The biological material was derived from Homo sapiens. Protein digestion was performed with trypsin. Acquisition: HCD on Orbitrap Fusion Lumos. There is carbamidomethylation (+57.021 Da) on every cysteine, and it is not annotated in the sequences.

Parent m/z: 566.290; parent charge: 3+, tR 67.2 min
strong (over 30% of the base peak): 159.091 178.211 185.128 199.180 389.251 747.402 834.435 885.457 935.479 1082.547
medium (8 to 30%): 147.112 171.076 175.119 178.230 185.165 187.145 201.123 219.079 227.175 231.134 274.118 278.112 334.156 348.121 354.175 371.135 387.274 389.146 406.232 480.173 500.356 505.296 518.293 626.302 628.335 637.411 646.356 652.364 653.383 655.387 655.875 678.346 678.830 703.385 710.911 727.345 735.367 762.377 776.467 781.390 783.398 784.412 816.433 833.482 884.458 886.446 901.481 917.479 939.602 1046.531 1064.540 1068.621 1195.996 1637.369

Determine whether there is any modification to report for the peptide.
Yes, modified as follows: a diglycine remnant of ubiquitin on K12.

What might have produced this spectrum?
LLDSWFTSTQEK(gg)K
ID confidence: confident

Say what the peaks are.
y1+ = 147.112 | imm(W) = 159.091 | a2+ = 199.180 | b2+ = 227.175 | internal SW = 274.118 | internal WF = 334.156 | internal DSW-H2O = 371.135 | internal DSW = 389.146 | y2+ = 389.251 | y3+ = 518.293 | y9-NH3++ = 626.302 | y4-H2O+ = 628.335 | y4+ = 646.356 | y10++ = 678.346 | y11-NH3++ = 727.345 | y5+ = 747.402 | b6+ = 762.377 | y12-H2O++ = 783.398 | y6-H2O+ = 816.433 | y6+ = 834.435 | y7-H2O+ = 917.479 | y7+ = 935.479 | y8-H2O+ = 1064.540 | y8+ = 1082.547

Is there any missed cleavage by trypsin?
No site was missed.

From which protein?
Protein jagunal homolog 1 (JAGN1, Q8N5M9), residues 169 to 181.

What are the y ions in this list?
y1, y2, y3, y4, y5, y6, y7, y8 and y10.